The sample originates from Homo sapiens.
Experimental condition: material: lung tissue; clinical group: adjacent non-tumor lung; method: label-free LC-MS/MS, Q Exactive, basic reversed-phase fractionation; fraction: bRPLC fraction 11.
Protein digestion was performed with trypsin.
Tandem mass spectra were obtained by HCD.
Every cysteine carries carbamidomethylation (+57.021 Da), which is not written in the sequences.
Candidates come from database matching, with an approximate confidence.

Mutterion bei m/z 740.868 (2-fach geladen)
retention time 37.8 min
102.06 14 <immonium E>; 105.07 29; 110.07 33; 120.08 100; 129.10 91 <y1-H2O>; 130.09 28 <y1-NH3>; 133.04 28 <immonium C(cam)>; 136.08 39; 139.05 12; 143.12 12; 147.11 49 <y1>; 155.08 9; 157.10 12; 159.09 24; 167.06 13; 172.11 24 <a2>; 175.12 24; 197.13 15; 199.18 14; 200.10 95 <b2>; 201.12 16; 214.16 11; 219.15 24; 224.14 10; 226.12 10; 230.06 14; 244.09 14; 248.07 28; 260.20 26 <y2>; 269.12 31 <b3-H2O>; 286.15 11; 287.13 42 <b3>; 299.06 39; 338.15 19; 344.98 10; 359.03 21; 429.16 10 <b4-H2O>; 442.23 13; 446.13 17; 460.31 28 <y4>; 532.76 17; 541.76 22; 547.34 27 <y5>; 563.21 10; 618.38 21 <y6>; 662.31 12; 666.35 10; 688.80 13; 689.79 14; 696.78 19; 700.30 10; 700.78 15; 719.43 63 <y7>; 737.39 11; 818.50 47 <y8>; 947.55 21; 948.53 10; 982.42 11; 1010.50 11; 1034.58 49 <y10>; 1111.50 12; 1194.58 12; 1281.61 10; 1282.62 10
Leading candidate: (carb)-GVSCSEVTASSLIK
Confidence: 99%
Close rivals: none found
Elemental formula: C60H105N17O24S
Theoretical neutral mass: 1479.7239 Da
Explained intensity: 44%
Species: Homo sapiens
Stretches of unproven order: G1-V2, S5-E6, S11-L12